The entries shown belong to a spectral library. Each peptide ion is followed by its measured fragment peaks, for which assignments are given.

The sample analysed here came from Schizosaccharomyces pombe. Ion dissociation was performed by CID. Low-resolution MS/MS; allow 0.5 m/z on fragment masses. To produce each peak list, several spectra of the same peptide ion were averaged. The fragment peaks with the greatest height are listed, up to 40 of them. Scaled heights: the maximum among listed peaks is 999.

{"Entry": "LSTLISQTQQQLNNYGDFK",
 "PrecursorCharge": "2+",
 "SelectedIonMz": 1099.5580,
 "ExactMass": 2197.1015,
 "data": [[466.3, 336, "y4"], [528.4, 133, "b5"], [629.3, 282, "y5"], [743.3, 460, "y6 or b7"], [857.4, 798, "y7"], [858.5, 143, "y7 13C"], [970.4, 480, "y8"], [971.5, 187, "y8 13C"], [1017.4, 129], [1046.1, 141], [1064.7, 209], [1073.8, 229], [1081.7, 999], [1082.3, 883], [1209.6, 204, "y10-NH3"], [1210.6, 154], [1226.6, 257, "y10"], [1228.6, 131, "b11"], [1323.8, 144, "b12-H2O"], [1324.7, 134], [1337.7, 148, "y11-NH3"], [1341.6, 266, "b12"], [1342.7, 137, "b12 13C"], [1354.7, 166, "y11"], [1438.7, 150, "b13-NH3 or y12-NH3"], [1455.6, 630, "y12"], [1456.6, 368, "y12 13C"], [1569.8, 161, "b14"], [1570.4, 129], [1583.7, 153, "y13"], [1653.6, 182, "y14-NH3"], [1670.7, 803, "y14"], [1671.7, 433, "y14 13C"], [1714.8, 140, "b15-H2O"], [1715.8, 178, "b15-NH3"], [1732.8, 311, "b15"], [1733.8, 165, "b15 13C"], [1887.9, 159, "b17-NH3"], [1904.9, 235, "b17"], [1905.8, 228, "b17 13C"]]}
Posterior probability: 99%

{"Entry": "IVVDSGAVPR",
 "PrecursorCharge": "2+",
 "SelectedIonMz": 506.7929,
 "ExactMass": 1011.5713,
 "data": [[185.2, 109, "a2"], [213.1, 192, "b2"], [272.1, 256, "y2"], [283.1, 26], [285.0, 27], [312.3, 28, "b3"], [371.2, 114, "y3"], [391.9, 59], [401.0, 32], [427.2, 53, "b4"], [442.4, 63], [443.2, 27], [462.6, 30], [468.6, 34], [471.2, 70], [472.2, 57], [475.5, 32], [476.4, 28], [479.2, 39], [480.0, 80], [481.1, 27], [485.1, 37], [488.2, 44], [489.1, 36], [494.4, 51], [497.7, 175, "precursor-H2O²⁺"], [499.3, 95, "y5"], [500.5, 31], [571.4, 37, "b6"], [586.4, 144, "y6"], [642.3, 86, "b7"], [667.2, 26], [701.3, 265, "y7"], [702.4, 59, "y7 13C"], [723.3, 40, "b8-H2O"], [741.4, 221, "b8"], [742.4, 50, "b8 13C"], [782.4, 48, "y8-H2O"], [800.4, 999, "y8"], [801.5, 160, "y8 13C"]]}
Posterior probability: 99%